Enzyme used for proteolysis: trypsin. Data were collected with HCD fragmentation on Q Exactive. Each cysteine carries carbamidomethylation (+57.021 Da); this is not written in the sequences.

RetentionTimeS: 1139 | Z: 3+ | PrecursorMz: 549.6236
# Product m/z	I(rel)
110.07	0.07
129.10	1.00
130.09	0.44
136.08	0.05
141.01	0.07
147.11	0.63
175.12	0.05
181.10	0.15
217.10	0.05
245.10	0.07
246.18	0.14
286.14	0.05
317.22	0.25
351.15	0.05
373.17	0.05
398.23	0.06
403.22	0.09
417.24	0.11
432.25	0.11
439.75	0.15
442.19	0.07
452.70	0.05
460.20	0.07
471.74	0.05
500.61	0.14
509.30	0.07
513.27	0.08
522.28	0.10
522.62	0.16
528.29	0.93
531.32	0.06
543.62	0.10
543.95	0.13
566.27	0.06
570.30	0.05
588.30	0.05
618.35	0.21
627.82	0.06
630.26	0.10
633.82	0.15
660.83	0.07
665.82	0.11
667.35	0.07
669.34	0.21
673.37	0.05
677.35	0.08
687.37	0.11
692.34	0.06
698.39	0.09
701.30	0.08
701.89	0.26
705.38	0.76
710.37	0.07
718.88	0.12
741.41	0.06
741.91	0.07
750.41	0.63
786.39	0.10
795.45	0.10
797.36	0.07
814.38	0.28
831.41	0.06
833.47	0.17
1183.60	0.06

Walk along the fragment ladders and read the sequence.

Neutral mass 1645.849 Da (precursor m/z 549.6236, 3+).

y ladder, read from the C-terminal end, beginning with water plus a proton (19.018):
y1 147.11: +128.09 = K
y2 246.18: +99.07 = V
y3 317.22: +71.04 = A
y4 432.25: +115.03 = D
y5 531.32: +99.07 = V
y6 618.35: +87.03 = S
y7 705.38: +87.03 = S
y8 833.47: +128.09 = K
Taking the last y ion from MH+ leaves 813.39 = an unresolved gap

b ions, from the N-terminus, starting at a proton (1.007):
b2 245.10: +244.09 = tentatively M(+15.99) + P, order unknown
b? 630.26: +385.16 = an unresolved gap
b? 701.30: +71.04 = A
b? 814.38: +113.08 = L/I

So far the sequence reads {244.09}{385.16}ALKSSVDAVK, with masses in place of the unread parts. L is written for L/I.

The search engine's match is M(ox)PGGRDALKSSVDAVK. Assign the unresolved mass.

244.09: M(ox)P, 244.088 by calculation
385.16: GGRD, 385.171 by calculation
Its calculated mass is 1645.846 Da, and the precursor gives 1645.849.

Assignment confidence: secure, 99%
Assigned peaks:
* 147.11 = y1
* 246.18 = y2
* 317.22 = y3
* 432.25 = y4
* 531.32 = y5
* 618.35 = y6
* 705.38 = y7
* 833.47 = y8
* 417.24 = y8^2
* 509.30 = y10^2
* 673.37 = y13^2
* 701.89 = y14^2
* 750.41 = y15^2
* 500.61 = y15^3
* 245.10 = b2
* 630.26 = b6
* 701.30 = b7
* 351.15 = b7^2
* 814.38 = b8
* 471.74 = b9^2
* 665.82 = b13^2
* 129.10 = y1-H2O
* 130.09 = y1-NH3
* 687.37 = y7-H2O
* 741.41 = y15-H2O^2
* 741.91 = y15-NH3^2
* 181.10 = b2-CH4SO
* 566.27 = b6-CH4SO
* 797.36 = b8-NH3
* 692.34 = b14-H2O^2
* 217.10 = a2
* 786.39 = a8
* 528.29 = precursor-CH4SO^3
* 543.62 = precursor-H2O^3
* 543.95 = precursor-NH3^3
* 286.14 = int. VDA
* 373.17 = int. SVDA